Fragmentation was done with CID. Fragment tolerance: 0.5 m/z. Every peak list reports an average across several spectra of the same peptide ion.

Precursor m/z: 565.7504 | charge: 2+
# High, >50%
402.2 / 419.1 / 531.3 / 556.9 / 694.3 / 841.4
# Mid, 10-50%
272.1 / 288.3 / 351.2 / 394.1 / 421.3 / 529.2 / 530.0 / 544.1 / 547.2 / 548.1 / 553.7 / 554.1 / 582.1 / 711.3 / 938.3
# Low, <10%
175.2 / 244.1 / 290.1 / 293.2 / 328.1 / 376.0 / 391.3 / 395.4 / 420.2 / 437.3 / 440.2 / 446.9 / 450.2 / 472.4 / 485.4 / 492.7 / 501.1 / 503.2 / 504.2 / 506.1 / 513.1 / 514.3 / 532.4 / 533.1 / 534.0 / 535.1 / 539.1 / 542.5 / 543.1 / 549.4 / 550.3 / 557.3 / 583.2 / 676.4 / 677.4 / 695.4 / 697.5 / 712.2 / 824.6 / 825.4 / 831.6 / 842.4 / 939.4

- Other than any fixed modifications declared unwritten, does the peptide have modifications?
  Yes, list carbamidomethylation on C2.

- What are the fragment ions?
  175.2 (y1), 288.3 (y2), 402.2 (y3), 531.3 (y4), 694.3 (y5), 841.4 (y6), 421.3 (y6++), 290.1 (b2), 514.3 (y4-NH3), 676.4 (y5-H2O), 677.4 (y5-NH3), 272.1 (b2-H2O), 419.1 (b3-H2O), 582.1 (b4-H2O), 711.3 (b5-H2O), 938.3 (b7-H2O), 556.9 (prec-H2O++), 420.2 (b3-H2O isotope), 532.4 (y4 isotope), 583.2 (b4-H2O isotope), 695.4 (y5 isotope), 712.2 (b5-H2O isotope), 842.4 (y6 isotope)

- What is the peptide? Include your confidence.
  {"EC[Carbamidomethyl]FYENLR": "very strong, 99%"}

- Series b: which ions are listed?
  b2.